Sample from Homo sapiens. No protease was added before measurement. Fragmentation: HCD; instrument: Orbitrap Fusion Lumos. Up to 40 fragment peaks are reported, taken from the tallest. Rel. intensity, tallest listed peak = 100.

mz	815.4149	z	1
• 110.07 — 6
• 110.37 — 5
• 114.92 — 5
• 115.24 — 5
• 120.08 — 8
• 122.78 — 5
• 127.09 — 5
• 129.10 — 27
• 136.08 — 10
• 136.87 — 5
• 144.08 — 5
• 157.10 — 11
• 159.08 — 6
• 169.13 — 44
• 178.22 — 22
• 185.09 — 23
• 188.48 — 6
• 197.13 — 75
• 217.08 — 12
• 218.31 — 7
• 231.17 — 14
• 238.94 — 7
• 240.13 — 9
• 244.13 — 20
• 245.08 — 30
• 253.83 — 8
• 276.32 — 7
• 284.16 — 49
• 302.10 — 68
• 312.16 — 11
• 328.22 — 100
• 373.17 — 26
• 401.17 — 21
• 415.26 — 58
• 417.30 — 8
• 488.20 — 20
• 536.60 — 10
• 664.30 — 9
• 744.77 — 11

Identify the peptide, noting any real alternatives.
DEGVSPVL (99%)

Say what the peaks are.
  328.22 y(3)
  197.13 internal PV
  302.10 b(3)
  415.26 y(4)
  284.16 internal VSP
  169.13 internal PV-CO
  245.08 b(2)
  129.10 internal GV-CO
  373.17 a(4)
  185.09 internal SP
  401.17 b(4)
  244.13 internal GVS
  488.20 b(5)
  231.17 y(2)
  217.08 a(2)
  157.10 internal GV

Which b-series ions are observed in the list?
b2, b3, b4 and b5.